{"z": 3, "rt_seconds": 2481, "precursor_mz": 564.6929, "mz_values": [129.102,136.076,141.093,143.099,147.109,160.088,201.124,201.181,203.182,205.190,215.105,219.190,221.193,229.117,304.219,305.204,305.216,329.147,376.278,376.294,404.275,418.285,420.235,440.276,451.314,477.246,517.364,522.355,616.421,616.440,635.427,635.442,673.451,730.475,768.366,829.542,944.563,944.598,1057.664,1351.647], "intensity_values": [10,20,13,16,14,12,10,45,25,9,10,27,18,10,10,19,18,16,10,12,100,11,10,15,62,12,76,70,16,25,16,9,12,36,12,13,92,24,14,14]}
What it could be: {"(itraq8)-VIVGGVDLLAK(itraq8)": "90%"}
Modifications: an iTRAQ 8-plex tag on the N-terminus and an iTRAQ 8-plex tag on K11 | Error: -14.0 ppm | Share of listed intensity explained: 59% | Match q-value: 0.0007
Peak assignments: 451.314 [y1+]; 522.355 [y2+]; 635.442 [y3+]; 404.275 [b1+]; 517.364 [b2+]; 616.440 [b3+]; 673.451 [b4+]; 730.475 [b5+]; 829.542 [b6+]; 944.563 [b7+]; 1057.664 [b8+]; 944.598 [y6-H2O+]; 201.124 [DL-CO internal]; 229.117 [DL internal]; 329.147 [GGVD internal]

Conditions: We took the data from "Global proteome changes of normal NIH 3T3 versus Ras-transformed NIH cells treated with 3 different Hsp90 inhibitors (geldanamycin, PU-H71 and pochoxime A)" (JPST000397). Organism of origin: Mus musculus. Experimental condition: material: cultured fibroblast cells; time: 24 h treatment; medium: DMEM with 10% fetal bovine serum; mixed in run: normal NIH-3T3 and Ras-transformed NIH-3T3 cells treated with vehicle (DMSO), geldanamycin, PU-H71 or pochoxime A. The protein sample was treated with trypsin for digestion. Measurements were performed with TripleTOF 5600 as the instrument.